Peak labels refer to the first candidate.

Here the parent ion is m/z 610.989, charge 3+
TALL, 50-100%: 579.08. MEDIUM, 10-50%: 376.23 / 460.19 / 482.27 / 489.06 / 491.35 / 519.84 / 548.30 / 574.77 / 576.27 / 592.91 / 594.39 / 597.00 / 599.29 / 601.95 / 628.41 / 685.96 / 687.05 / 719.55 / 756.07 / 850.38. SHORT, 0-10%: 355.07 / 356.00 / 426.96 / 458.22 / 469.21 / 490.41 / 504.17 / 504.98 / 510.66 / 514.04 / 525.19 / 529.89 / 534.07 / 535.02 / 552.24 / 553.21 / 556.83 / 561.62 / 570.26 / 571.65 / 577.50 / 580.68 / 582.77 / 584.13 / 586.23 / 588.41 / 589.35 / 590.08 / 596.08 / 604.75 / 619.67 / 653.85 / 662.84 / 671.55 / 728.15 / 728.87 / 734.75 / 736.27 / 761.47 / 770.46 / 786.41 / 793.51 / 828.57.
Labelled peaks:
376.23,y1 +K[+229.1629]
576.27,y3 +SL
736.27,y4 +C[+57.0215]
850.38,y6 +GG
653.85,y11++
525.19,b3 +[+229.1629]-SHA
491.35,b8++
519.84,b9++ +G
548.30,b10++ +G
628.41,b11++ +C[+57.0215]
482.27,b8-H2O++
662.84,b12-H2O++
Candidates: {"[+229.1629]-SHASPGSQGGC[+57.0215]SLK[+229.1629]": "99%"}
Modifications: a TMT 6/10/11-plex tag on the N-terminus, carbamidomethylation on C11 and a TMT 6/10/11-plex tag on K14 | Chemical formula: C70[13C]8H129N21[15N]2O25S | Explained intensity: 22% | Bond coverage: 6 of 13 | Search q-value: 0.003 | Observed mass: 1829.945 Da | Peptide ends: one end was not made by the enzyme

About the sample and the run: Sample from Sus scrofa domesticus. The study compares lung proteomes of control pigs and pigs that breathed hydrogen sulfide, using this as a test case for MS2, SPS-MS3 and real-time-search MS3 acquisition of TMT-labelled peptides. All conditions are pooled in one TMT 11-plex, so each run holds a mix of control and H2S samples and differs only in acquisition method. Recorded for this sample: material: lung tissue; tmt mix: control and hydrogen sulfide inhalation lung samples; fraction: fraction 4. Enzyme used for proteolysis: trypsin. These are CID spectra acquired on Orbitrap Fusion Lumos. Fragment tolerance: 0.5 m/z.